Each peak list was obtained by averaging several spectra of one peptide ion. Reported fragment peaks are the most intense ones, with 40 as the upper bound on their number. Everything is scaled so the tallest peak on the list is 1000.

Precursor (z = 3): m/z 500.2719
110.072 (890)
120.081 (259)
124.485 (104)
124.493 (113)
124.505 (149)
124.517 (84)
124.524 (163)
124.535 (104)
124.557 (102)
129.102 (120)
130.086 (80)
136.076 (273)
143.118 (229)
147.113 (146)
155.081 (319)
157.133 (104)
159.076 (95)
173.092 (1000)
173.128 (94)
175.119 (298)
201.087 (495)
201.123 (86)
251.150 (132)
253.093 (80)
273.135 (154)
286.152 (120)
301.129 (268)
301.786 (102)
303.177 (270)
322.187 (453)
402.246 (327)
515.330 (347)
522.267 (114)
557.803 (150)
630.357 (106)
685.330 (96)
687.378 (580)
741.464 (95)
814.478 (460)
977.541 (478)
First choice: AEAIHYI(me)GDLVQR
Estimated probability: 99%
Modifications: methylation on I7 | Protein match: DNA-directed RNA polymerase subunit alpha (rpoA, P0A7Z4) | Position in protein: 272-284
Identified fragments: 173.092 a2, 110.072 immonium H, 687.378 y6, 201.087 b2, 977.541 y8, 814.478 y7, 322.187 int(AIH), 515.330 y4, 402.246 y3, 175.119 y1, 136.076 immonium Y, 303.177 y2, 301.129 int(HY), 273.135 int(HY-CO), 557.803 y9²⁺, 251.150 int(IH), 286.152 y2-NH3, 522.267 b5, 630.357 y5, 685.330 b6

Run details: Sample source (organism): Escherichia coli. Fragmentation type: HCD.